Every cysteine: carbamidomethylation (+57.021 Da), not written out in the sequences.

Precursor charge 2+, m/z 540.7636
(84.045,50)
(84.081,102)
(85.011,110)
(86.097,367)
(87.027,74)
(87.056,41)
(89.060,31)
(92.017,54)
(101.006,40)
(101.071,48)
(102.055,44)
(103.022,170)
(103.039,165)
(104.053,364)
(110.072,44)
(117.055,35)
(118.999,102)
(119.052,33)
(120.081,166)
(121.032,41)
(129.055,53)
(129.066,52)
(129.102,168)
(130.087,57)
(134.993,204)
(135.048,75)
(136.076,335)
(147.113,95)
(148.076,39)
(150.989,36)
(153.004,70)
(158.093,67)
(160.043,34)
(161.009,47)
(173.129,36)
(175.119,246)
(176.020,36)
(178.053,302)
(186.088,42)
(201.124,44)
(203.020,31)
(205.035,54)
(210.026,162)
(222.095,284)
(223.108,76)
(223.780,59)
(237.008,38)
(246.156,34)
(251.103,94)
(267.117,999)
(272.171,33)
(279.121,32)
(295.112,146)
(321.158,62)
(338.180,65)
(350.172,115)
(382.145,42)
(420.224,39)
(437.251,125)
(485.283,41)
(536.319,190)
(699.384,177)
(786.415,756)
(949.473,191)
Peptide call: MYSYVVYR
Assignment confidence: near certain
Chemical formula: C51H73N11O13S | Calculated monoisotopic mass: 1079.5110 Da | Explained intensity: 51% | Measured neutral mass: 1079.513 Da | Order taken from the database: none
Assignments: a2+ = 267.117; y6+ = 786.415; M immonium = 104.053; Y immonium = 136.076; y1+ = 175.119; y7+ = 949.473; y4+ = 536.319; y5+ = 699.384; b2+ = 295.112; y3+ = 437.251; internal SYV = 350.172; internal YS = 251.103; internal YS-CO = 223.108; y1-NH3+ = 158.093; y2+ = 338.180; y2-NH3+ = 321.158; b3+ = 382.145; y3-NH3+ = 420.224

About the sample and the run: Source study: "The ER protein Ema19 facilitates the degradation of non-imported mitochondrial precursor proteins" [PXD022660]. Species listed for the study: Chlamydomonas reinhardtii and Saccharomyces cerevisiae. The sample: material: cell lysate; medium: full medium with 2% glucose; extract: GFP-Trap co-immunoprecipitation, on-bead tryptic digest. The proteins had been digested by trypsin. Run on Q Exactive HF. Where isotope peaks gave a fragment's charge, it was converted to its singly charged m/z.